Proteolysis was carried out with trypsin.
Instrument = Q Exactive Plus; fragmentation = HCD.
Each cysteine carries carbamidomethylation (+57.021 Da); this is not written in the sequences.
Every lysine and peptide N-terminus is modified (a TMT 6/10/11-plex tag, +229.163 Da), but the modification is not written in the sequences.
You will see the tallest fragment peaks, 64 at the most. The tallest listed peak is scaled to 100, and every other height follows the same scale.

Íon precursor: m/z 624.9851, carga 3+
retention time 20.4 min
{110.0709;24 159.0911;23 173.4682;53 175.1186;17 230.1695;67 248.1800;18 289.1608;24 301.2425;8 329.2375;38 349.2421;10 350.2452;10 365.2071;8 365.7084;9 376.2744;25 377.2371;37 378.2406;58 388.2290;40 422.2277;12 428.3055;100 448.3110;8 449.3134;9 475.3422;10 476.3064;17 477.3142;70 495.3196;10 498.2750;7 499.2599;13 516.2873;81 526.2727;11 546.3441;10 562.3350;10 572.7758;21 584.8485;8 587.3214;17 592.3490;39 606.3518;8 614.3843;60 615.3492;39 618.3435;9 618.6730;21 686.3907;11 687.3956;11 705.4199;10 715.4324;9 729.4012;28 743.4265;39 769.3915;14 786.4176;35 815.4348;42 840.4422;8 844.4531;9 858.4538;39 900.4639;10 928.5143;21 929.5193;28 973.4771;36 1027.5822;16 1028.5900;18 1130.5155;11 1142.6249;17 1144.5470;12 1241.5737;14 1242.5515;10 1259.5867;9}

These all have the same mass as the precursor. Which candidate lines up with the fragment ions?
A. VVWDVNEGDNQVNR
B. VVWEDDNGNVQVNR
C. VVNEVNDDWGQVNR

B, i.e. VVWEDDNGNVQVNR.

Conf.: high
Ion assignments:
m/z 428.3055: b2
m/z 516.2873: y4
m/z 230.1695: whole tag
m/z 614.3843: b3
m/z 388.2290: y3
m/z 858.4538: b5
m/z 743.4265: b4
m/z 615.3492: y5
m/z 329.2375: b1
m/z 973.4771: b6
m/z 786.4176: y7
m/z 729.4012: y6
m/z 289.1608: y2
m/z 159.0911: Imm-W
m/z 175.1186: y1
m/z 769.3915: y7-NH3
m/z 499.2599: y4-NH3
m/z 1144.5470: b8
m/z 1130.5155: y10
m/z 900.4639: y8
m/z 715.4324: a4
m/z 840.4422: b5-H2O
m/z 301.2425: a1
m/z 498.2750: y4-H2O